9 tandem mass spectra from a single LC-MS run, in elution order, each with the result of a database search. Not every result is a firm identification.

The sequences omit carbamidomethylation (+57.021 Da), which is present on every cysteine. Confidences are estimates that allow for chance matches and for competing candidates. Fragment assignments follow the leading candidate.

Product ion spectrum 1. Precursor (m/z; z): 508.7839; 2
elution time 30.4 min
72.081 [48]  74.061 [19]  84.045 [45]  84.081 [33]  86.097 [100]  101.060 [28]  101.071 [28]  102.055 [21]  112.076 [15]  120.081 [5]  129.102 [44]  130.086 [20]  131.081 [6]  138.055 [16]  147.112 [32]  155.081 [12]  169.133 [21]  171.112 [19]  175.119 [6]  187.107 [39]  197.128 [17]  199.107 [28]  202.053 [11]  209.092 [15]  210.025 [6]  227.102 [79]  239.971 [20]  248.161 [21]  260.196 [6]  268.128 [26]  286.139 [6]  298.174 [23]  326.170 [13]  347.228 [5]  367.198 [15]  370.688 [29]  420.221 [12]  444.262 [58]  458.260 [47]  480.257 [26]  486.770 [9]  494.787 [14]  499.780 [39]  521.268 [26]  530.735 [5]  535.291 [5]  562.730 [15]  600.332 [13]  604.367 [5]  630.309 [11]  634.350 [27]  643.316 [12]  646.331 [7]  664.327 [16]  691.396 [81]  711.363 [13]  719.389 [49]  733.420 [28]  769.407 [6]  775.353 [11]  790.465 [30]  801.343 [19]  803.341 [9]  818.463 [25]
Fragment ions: no ion series assigned
Proposed peptide: no reliable match

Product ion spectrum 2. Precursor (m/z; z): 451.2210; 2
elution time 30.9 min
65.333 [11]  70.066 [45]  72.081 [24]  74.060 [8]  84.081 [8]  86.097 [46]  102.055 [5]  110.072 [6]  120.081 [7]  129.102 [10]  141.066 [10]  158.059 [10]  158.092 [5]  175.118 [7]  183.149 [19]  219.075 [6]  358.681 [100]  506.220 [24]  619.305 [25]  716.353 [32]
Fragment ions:
175.118	y1 +R
506.220	y4 +DTS[+27.9949]
619.305	y5 +L
716.353	y6 +P
358.681	y6++
158.092	a3
70.066	P immonium
74.060	T immonium
86.097	L/I immonium
Proposed peptide: GGAPLDTS[+27.9949]R
Chance of being right: 45%
Other possibilities: GGAPLDT[+27.9949]SR (prob. 40%)
The peaks do not settle the modification site.

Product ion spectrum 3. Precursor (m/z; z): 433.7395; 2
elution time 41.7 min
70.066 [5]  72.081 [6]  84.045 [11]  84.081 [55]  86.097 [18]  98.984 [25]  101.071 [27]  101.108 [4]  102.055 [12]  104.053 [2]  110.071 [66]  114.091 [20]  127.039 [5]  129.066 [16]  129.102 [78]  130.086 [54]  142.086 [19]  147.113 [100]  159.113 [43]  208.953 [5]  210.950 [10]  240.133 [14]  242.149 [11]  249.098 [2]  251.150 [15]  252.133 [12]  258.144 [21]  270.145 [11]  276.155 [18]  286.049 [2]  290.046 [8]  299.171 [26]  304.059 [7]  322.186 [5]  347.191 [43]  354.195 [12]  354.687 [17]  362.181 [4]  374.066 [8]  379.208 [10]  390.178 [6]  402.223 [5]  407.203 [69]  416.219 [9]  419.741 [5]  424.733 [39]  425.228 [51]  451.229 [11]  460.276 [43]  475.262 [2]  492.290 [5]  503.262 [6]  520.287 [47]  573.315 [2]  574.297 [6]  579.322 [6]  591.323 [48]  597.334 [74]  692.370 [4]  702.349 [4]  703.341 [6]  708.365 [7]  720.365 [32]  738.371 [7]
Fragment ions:
147.113	y1 +K
276.155	y2 +E
347.191	y3 +A
460.276	y4 +L
597.334	y5 +H
299.171	y5++
142.086	b1 +[+27.9949]-L
270.145	b2 +Q
407.203	b3 +H
520.287	b4 +L
591.323	b5 +A
720.365	b6 +E
129.102	y1-H2O
130.086	y1-NH3
258.144	y2-H2O
579.322	y5-H2O
708.365	y6-NH3
354.195	y6-H2O++
354.687	y6-NH3++
252.133	b2-H2O
390.178	b3-NH3
503.262	b4-NH3
573.315	b5-H2O
574.297	b5-NH3
702.349	b6-H2O
703.341	b6-NH3
114.091	a1
242.149	a2
379.208	a3
492.290	a4
692.370	a6
424.733	p-H2O++
425.228	p-NH3++
251.150	HL internal
322.186	HLA internal
451.229	HLAE internal
84.045	E-H2O immonium
84.081	K-NH3 immonium
86.097	L/I immonium
101.071	Q immonium
101.108	K immonium
102.055	E immonium
110.071	H immonium
Proposed peptide: [+27.9949]-LQHLAEK
Chance of being right: 90%

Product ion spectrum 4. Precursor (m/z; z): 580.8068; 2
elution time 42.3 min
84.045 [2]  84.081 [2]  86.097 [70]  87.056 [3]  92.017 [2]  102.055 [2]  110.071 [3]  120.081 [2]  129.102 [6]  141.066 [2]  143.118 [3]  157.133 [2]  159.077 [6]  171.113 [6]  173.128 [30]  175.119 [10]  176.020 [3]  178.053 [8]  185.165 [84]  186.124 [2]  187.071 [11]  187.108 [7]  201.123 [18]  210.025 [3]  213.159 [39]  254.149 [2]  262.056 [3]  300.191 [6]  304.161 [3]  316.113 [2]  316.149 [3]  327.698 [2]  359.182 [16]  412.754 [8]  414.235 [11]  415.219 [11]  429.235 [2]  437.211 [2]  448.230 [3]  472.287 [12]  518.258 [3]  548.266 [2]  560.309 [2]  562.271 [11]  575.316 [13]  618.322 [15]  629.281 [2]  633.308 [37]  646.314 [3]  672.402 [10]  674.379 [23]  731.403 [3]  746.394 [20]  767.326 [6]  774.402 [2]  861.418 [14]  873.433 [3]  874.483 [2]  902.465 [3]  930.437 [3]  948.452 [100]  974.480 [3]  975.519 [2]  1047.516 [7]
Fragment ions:
175.119	y1 +R
448.230	y3 +AW[+15.9949]
562.271	y4 +N
633.308	y5 +A
746.394	y6 +I
861.418	y7 +D
948.452	y8 +S
1047.516	y9 +V
213.159	b2 +LV
300.191	b3 +S
415.219	b4 +D
359.182	y2-H2O
930.437	y8-H2O
185.165	a2
187.108	VS internal
316.149	SDI internal
86.097	L/I immonium
87.056	N immonium
Proposed peptide: LVSDIANAW[+15.9949]R
Chance of being right: 75%
Other possibilities: none of these (prob. 25%)

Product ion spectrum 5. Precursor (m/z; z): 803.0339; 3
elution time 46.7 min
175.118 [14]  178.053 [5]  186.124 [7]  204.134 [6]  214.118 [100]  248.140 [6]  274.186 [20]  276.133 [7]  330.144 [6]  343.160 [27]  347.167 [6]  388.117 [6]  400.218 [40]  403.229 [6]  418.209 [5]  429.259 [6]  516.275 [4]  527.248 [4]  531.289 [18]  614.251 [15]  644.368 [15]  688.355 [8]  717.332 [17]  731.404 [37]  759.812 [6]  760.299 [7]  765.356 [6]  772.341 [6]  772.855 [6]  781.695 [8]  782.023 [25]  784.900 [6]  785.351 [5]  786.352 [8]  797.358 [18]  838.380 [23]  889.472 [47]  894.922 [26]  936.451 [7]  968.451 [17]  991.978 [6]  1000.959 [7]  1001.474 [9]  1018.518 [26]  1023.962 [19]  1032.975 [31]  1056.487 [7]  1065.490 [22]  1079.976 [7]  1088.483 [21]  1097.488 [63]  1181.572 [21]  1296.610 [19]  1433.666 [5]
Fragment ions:
175.118	y1 +R
274.186	y2 +V
403.229	y3 +E
531.289	y4 +Q
644.368	y5 +L
731.404	y6 +S
889.472	y8 +SA
1018.518	y9 +E
1181.572	y10 +Y
1296.610	y11 +D
1433.666	y12 +H
717.332	y12++
838.380	y14++ +NQ
894.922	y15++ +L
968.451	y16++ +M[+15.9949]
1032.975	y17++ +E
1097.488	y18++ +E
214.118	b2 +GK[+27.9949]
343.160	b3 +E
759.812	b12++
1001.474	y9-NH3
772.855	y13-NH3++
936.451	y16-CH4SO++
1023.962	y17-H2O++
1065.490	y18-CH4SO++
1088.483	y18-H2O++
186.124	a2
781.695	p-CH4SO+++
797.358	p-NH3+++
400.218	ASLQ internal
Proposed peptide: GK[+27.9949]EEM[+15.9949]LNQHDYESASLQEVR
Chance of being right: 70%
Other possibilities: [+27.9949]-GKEEM[+15.9949]LNQHDYESASLQEVR (prob. 20%)
The peaks do not settle the modification site.

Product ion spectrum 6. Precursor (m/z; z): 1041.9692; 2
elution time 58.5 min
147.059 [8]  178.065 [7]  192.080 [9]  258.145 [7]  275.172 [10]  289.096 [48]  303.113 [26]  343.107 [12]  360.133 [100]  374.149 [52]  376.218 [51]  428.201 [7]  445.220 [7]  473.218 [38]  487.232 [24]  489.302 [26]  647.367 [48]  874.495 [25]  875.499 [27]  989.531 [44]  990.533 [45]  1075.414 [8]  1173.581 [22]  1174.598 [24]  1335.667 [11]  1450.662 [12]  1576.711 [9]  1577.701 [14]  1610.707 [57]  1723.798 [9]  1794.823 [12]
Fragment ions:
275.172	y2 +QK
376.218	y3 +T
489.302	y4 +L
647.367	y6 +GT
874.495	y8 +NL
989.531	y9 +D
1335.667	y11 +QW[+31.9898]
1450.662	y12 +D
1610.707	y13 +C
1723.798	y14 +I
1794.823	y15 +A
289.096	b2 +CQ
360.133	b3 +A
473.218	b4 +I
258.145	y2-NH3
343.107	b3-NH3
445.220	a4
875.499	y8 M+1
990.533	y9 M+1
Proposed peptide: CQAICDQW[+31.9898]DNLGTLTQK
Chance of being right: 85%
Other possibilities: none of these (prob. 15%)

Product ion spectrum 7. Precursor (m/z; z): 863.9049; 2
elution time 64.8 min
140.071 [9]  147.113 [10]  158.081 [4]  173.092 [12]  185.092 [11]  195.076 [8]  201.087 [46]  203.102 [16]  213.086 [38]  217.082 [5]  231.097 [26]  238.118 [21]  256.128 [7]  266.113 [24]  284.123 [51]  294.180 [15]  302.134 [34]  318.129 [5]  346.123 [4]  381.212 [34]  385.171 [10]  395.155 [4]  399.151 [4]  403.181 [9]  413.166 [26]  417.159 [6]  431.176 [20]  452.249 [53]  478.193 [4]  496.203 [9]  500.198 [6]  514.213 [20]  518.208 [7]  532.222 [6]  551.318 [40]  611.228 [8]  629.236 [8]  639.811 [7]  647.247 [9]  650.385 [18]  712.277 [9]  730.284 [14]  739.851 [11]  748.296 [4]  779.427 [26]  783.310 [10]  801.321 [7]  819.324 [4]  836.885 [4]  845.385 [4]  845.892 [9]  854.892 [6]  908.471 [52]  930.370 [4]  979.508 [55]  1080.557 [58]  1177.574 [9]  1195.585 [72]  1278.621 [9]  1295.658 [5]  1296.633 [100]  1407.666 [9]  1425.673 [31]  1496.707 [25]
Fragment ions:
147.113	y1 +K
294.180	y2 +F
381.212	y3 +S
452.249	y4 +A
551.318	y5 +V
650.385	y6 +V
779.427	y7 +Q[+0.9840]
908.471	y8 +E
979.508	y9 +A
1080.557	y10 +T
1195.585	y11 +D
1296.633	y12 +T
1425.673	y13 +E
1496.707	y14 +A
231.097	b2 +ET
302.134	b3 +A
431.176	b4 +E
532.222	b5 +T
647.247	b6 +D
748.296	b7 +T
1177.574	y11-H2O
1278.621	y12-H2O
639.811	y12-H2O++
1407.666	y13-H2O
739.851	y14-H2O++
213.086	b2-H2O
284.123	b3-H2O
413.166	b4-H2O
514.213	b5-H2O
629.236	b6-H2O
730.284	b7-H2O
801.321	b8-H2O
930.370	b9-H2O
203.102	a2
403.181	a4
854.892	p-H2O++
173.092	TA internal
201.087	AE internal
217.082	TD internal
318.129	TDT internal
346.123	ETD internal
417.159	AETD internal
Proposed peptide: ETAETDTAEQ[+0.9840]VVASFK
Chance of being right: 99%

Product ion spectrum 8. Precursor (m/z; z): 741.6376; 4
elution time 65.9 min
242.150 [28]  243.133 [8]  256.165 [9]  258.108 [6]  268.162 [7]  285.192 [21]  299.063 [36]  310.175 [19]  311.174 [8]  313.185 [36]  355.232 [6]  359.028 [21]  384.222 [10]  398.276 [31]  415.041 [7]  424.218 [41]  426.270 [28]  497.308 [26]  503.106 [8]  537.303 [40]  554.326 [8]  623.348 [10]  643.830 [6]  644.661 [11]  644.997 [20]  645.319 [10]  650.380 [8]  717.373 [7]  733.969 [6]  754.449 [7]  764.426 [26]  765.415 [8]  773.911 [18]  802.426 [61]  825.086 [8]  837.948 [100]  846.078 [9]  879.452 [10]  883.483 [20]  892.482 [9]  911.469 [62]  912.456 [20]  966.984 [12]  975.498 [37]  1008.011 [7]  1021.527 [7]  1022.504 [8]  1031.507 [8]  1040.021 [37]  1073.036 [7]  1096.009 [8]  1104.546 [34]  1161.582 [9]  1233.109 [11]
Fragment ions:
310.175	y2 +YK
424.218	y3 +N
537.303	y4 +I
650.380	y5 +I
764.426	y6 +N
892.482	y7 +Q
1021.527	y8 +E
717.373	y11++ +RQQ
773.911	y12++ +L
802.426	y13++ +G
837.948	y14++ +A
911.469	y15++ +M[+15.9949]
975.498	y16++ +Q
1040.021	y17++ +E
1104.546	y18++ +E
1233.109	y21++ +GSL
846.078	y22+++ +A
256.165	b3 +LAA
313.185	b4 +G
426.270	b5 +L
497.308	b6 +A
554.326	b7 +G
754.449	b9 +SL
883.483	b10 +E
765.415	y12-NH3++
966.984	y16-NH3++
1008.011	y17-CH4SO++
1031.507	y17-NH3++
1096.009	y18-NH3++
623.348	b8-H2O
285.192	a4
398.276	a5
242.150	AGL internal
243.133	LE internal
258.108	EQ internal
Proposed peptide: LAAGLAGSLEEQM[+15.9949]AGLRQQEQNIINYK as its M+2 isotope
Chance of being right: 99%

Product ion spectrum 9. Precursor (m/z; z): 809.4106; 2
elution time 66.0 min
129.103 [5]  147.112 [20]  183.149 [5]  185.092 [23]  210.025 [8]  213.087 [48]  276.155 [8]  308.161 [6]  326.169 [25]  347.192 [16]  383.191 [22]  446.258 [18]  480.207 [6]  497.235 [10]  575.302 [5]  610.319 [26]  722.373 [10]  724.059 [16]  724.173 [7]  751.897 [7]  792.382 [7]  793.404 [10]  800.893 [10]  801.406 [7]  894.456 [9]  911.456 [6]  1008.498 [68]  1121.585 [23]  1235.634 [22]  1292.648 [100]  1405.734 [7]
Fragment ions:
147.112	y1 +K
276.155	y2 +E
347.192	y3 +A
446.258	y4 +V
575.302	y5 +E
722.373	y6 +F
793.404	y7 +A
894.456	y8 +T
1008.498	y9 +N
1121.585	y10 +L
1235.634	y11 +N
1292.648	y12 +G
1405.734	y13 +I
751.897	y14++ +P
213.087	b2 +DP
326.169	b3 +I
383.191	b4 +G
497.235	b5 +N
610.319	b6 +L
129.103	y1-H2O
308.161	b3-H2O
480.207	b5-NH3
185.092	a2
800.893	p-NH3++
Proposed peptide: DPIGNLNTAFEVAEK
Chance of being right: 99%

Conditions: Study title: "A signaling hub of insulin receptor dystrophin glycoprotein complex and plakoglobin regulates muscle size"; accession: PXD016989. Sample: Mus musculus. Experimental condition: extract: anion exchange (Resource Q) protein complex fraction, SDS-PAGE lane in-gel digest. The digesting enzyme was trypsin. The mass spectrometer used was Q Exactive, with HCD as the fragmentation method.